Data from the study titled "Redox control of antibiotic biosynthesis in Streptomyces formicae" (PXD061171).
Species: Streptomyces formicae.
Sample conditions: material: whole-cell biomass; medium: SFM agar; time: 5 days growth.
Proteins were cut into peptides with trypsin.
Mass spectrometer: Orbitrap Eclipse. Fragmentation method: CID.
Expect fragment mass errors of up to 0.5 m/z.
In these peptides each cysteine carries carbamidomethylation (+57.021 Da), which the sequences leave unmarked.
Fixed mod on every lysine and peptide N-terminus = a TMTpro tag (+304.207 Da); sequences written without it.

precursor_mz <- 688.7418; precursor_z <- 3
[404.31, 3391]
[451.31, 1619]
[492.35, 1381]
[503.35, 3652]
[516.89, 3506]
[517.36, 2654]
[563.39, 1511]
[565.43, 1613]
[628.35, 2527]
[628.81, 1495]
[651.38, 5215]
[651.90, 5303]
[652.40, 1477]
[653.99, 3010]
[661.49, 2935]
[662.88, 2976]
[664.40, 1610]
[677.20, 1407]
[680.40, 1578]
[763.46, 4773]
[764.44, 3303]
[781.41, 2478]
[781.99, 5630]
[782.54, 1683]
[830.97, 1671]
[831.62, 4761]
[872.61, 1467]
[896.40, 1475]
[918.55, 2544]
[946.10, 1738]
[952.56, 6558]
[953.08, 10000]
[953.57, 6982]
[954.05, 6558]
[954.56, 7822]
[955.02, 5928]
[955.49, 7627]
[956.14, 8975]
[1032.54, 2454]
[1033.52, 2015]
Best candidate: VVPKPGDAEQLFR
Posterior probability: 99%
Not ruled out: none close
Calculated mass: 2063.2025 Da; Error: +0.5 ppm; Share of listed intensity explained: 22%; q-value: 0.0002; Taxon: Streptomyces formicae; Measured neutral mass: 2063.204 Da; Order not shown by the fragments: P3-K4, G6-D7, A8-E9, Q10-R13
Peaks accounted for:
mz,ion
563.39,y4
763.46,y6
1032.54,y9
781.41,y11++
830.97,y12++
404.31,b1
503.35,b2
565.43,b5++
651.90,b7++
516.89,y9++ or b4++
1033.52,y9 M+1